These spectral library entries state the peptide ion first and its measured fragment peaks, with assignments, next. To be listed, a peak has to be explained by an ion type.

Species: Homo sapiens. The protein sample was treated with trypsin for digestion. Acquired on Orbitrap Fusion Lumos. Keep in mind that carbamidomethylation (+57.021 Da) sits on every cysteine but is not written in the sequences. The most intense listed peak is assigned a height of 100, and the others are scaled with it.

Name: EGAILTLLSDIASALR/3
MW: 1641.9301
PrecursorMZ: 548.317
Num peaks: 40
175.119 7 y1
187.144 6 int LT-CO
197.128 3 int LT-H2O
201.123 8 int LS
215.139 9 int LT
229.118 3 int DI
258.109 7 b3
288.203 6 y2
310.213 5 int ILT-H2O
316.151 8 int LSD
328.223 5 int ILT
343.198 4 a4
353.182 14 b4-H2O
359.241 10 y3
371.193 9 b4
429.233 2 int LLSD
446.273 50 y4
456.284 3 a5
464.266 3 y9-H2O++
466.267 7 b5-H2O
484.277 6 b5
499.298 5 y5-H2O
517.310 100 y5
567.314 30 b6-H2O
585.325 15 b6
630.394 30 y6
670.414 2 a7
680.398 21 b7-H2O
698.409 16 b7
745.422 36 y7
793.484 9 b8-H2O
811.493 4 b8
814.442 6 y8-H2O
832.454 65 y8
927.528 5 y9-H2O
945.537 19 y9
995.544 5 b10-H2O
1013.555 9 b10
1058.625 5 y10
1126.630 2 b11
Conf.: confident, 99%